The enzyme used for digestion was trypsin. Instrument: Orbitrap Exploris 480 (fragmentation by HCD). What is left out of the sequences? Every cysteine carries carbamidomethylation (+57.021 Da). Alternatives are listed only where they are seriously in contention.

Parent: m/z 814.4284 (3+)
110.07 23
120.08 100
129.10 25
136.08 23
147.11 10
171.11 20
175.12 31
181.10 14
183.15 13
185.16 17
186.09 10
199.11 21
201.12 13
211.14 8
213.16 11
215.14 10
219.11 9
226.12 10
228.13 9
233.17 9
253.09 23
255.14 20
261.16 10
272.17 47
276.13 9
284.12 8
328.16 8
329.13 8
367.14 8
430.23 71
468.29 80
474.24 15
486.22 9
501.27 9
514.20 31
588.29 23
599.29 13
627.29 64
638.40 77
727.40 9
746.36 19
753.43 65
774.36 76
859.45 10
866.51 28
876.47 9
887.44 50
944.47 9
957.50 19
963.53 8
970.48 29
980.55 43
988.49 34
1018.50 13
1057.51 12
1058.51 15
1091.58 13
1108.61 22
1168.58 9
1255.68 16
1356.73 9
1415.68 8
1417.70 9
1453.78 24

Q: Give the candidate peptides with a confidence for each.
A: DHGGFLFITPTFQNLDGLPVPR
Reliability: confident

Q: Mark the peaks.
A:
120.08	imm F
468.29	y4+
638.40	y6+
774.36	b7+
753.43	y7+
627.29	b6+
887.44	b8+
272.17	y2+
980.55	y9+
988.49	b9+
514.20	b5+
175.12	y1+
970.48	b9-H2O+
866.51	y8+
1453.78	y13+
110.07	imm H
253.09	b2+
1108.61	y10+
199.11	int. TP
171.11	int. GL
255.14	y2-NH3+
746.36	a7+
1255.68	y11+
474.24	int. PTFQ
181.10	int. TP-H2O
599.29	a6+
1091.58	y10-NH3+
183.15	int. LP-CO
261.16	int. FL
859.45	a8+
215.14	int. IT
233.17	int. FL-CO
727.40	y13++
1356.73	y12+
276.13	int. FQ
1168.58	b11-H2O+
228.13	int. NL
211.14	int. LP
367.14	b4+
963.53	y9-NH3+